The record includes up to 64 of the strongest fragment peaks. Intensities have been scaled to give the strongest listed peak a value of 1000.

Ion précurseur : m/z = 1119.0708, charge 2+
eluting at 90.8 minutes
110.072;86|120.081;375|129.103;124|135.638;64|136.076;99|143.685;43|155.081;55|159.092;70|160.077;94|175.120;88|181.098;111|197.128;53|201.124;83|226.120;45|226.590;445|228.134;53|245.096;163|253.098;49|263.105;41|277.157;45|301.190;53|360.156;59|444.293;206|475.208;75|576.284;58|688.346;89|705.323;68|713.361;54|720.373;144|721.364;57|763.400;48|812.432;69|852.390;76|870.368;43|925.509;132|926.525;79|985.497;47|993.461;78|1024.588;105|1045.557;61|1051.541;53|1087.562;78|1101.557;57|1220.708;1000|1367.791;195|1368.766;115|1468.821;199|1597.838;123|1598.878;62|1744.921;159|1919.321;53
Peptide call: M[+15.9949]PTFFETFPVVLVD[-18.0106]GDGIVR
Confidence: toss-up, 45%
Close rivals: M[+15.9949]PTFFETFPVVLVDGD[-18.0106]GIVR, toss-up, 45%
The doubt is over which residue is modified.
Protein match: Photosystem II CP47 reaction center protein (psbB, P56777) | Organism: Arabidopsis thaliana
Peak assignments (best match):
120.081  Imm-F
175.120  y1
181.098  b2-64
197.128  int. PV
245.096  b2
444.293  y4
475.208  b4-18
576.284  b5-64
705.323  b6-64
713.361  y7
812.432  y8
870.368  b7
925.509  y9
1024.588  y10
1045.557  y19^2+
1220.708  y12
1367.791  y13
1468.821  y14
1597.838  y15
1744.921  y16

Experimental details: Organism of origin: Arabidopsis thaliana. Experimental condition: strain: Col-0; genotype: wild type; treatment: 15N metabolic labelling. The proteins had been digested by trypsin. MS instrument: Orbitrap Exploris 240 | fragmentation: HCD.